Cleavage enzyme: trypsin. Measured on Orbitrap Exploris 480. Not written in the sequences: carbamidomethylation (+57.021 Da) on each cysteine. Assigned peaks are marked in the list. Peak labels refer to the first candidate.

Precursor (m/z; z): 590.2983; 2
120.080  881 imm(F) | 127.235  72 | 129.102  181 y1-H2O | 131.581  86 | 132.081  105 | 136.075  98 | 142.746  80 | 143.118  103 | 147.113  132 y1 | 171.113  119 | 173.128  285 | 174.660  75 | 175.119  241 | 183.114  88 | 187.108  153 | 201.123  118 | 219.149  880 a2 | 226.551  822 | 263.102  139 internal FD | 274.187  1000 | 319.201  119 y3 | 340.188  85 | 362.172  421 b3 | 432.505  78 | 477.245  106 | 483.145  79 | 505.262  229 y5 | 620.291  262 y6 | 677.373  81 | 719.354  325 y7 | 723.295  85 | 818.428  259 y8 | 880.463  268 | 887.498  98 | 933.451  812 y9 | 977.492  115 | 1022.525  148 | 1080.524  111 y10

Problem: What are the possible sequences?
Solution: VFDVVDGEATK (secure)

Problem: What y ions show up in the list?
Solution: y1, y3, y5, y6, y7, y8, y9 and y10.

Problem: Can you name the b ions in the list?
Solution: b3.